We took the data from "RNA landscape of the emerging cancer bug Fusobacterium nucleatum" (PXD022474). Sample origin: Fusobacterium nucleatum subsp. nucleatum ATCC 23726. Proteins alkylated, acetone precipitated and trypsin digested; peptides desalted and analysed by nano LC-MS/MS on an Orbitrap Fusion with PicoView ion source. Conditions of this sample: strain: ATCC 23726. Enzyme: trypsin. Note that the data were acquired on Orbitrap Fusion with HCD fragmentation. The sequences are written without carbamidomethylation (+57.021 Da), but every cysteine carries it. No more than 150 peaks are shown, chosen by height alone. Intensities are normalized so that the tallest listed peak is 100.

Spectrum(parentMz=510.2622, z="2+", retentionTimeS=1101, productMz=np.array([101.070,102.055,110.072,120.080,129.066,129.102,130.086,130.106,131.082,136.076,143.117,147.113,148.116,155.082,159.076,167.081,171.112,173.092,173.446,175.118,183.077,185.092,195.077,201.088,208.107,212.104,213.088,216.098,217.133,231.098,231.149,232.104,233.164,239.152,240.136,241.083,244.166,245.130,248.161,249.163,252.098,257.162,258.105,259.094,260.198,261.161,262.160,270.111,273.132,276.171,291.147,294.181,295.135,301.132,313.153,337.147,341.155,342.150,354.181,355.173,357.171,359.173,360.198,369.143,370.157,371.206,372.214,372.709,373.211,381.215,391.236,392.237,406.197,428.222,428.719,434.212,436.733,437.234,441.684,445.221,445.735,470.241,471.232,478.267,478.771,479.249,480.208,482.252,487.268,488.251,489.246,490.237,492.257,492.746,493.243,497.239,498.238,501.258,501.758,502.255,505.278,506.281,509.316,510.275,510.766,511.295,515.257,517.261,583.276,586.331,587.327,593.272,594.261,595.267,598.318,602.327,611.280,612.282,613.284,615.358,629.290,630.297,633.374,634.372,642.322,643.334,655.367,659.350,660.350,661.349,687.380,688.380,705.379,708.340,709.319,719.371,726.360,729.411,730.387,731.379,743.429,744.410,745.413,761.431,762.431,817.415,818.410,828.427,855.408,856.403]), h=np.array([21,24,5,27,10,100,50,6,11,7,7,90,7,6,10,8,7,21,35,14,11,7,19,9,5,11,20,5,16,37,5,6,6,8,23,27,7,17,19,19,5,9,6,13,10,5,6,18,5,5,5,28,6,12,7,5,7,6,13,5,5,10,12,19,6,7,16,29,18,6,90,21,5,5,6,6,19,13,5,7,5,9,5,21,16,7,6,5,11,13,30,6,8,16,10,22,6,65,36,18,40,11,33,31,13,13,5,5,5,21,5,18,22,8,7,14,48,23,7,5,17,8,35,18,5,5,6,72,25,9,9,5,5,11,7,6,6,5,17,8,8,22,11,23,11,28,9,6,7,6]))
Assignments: 147.113: y1 +K, 294.181: y2 +F, 391.236: y3 +P, 505.278: y4 +N, 633.374: y5 +K, 761.431: y6 +Q, 381.215: y6++, 445.735: y7++ +E, 259.094: b2 +EE, 629.290: b5 +QKN, 129.102: y1-H2O, 130.086: y1-NH3, 276.171: y2-H2O, 487.268: y4-H2O, 488.251: y4-NH3, 744.410: y6-NH3, 372.709: y6-NH3++, 436.733: y7-H2O++, 241.083: b2-H2O, 369.143: b3-H2O, 497.239: b4-H2O, 611.280: b5-H2O, 708.340: b6-H2O, 709.319: b6-NH3, 855.408: b7-H2O, 102.055: a1, 231.098: a2, 501.258: prec-H2O++, 212.104: internal NP, 217.133: internal PF-CO, 245.130: internal PF, 257.162: internal QK, 359.173: internal NPF, 371.206: internal QKN, 101.070: Q immonium, 120.080: F immonium, 130.106: y1-H2O M+1, 148.116: y1 M+1, 232.104: a2 M+1, 373.211: y6-NH3++ M+1, 392.237: y3 M+1, 437.234: y7-H2O++ M+1, 498.238: b4-H2O M+1, 501.758: prec-H2O++ M+1, 502.255: prec-H2O++ M+2, 506.281: y4 M+1, 612.282: b5-H2O M+1, 613.284: b5-H2O M+2, 630.297: b5 M+1, 634.372: y5 M+1, 745.413: y6-NH3 M+1, 762.431: y6 M+1
Candidate sequences: {"EEQKNPFK": "99%"}
Molecular formula: C45H70N12O15 | Monoisotopic mass: 1018.5084 Da | Precursor mass error: +1.5 ppm | Bonds covered: 7 of 7 | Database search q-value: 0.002 | From protein: Heptosyltransferase (HMPREF0397_0069, D5RA34) | Location: 67-74 | Neutral mass: 1018.510 Da